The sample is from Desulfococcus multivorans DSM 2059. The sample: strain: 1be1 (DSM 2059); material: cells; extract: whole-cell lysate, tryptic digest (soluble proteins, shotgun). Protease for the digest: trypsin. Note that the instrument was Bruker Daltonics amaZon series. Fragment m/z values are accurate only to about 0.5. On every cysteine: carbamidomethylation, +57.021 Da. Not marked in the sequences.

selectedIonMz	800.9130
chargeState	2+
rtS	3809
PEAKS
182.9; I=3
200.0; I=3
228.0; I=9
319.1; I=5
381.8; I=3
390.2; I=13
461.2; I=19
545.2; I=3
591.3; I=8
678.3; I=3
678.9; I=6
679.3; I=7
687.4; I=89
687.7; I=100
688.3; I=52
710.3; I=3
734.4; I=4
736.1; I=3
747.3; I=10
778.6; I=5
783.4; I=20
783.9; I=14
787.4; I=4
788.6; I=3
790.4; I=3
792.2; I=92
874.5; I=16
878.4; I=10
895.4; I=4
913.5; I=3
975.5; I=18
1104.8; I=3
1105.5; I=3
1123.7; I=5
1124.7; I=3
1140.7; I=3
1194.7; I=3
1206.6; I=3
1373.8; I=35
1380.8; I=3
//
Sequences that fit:
  QVPATETSVNIAADGK [very high]
Calculated monoisotopic mass: 1599.8104 Da
Precursor mass error: +0.6 ppm
Explained intensity: 57%
Bonds covered: 8 of 15
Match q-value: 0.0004
Source protein: Electron transfer flavoprotein subunit beta (dsmv_1912, S7VBR3)
Protein's organism: Desulfococcus multivorans
Precursor neutral mass: 1599.811 Da
Residues whose order the peaks leave open: Q1-V2, P3-E6, N10-I11, D14-K16
Peak annotations: 687.7 is y14(2+); 792.2 is precursor-H2O(2+); 1373.8 is y14; 461.2 is y5; 975.5 is y10; 874.5 is y9; 390.2 is y4; 228.0 is b2; 1123.7 is b11-NH3; 319.1 is y3; 787.4 is y8; 895.4 is b9-H2O; 678.3 is y14-H2O(2+); 1194.7 is b12-NH3; 1124.7 is b11-NH3 M+1; 913.5 is b9; 1140.7 is b11; 710.3 is b7-NH3; 788.6 is y8 M+1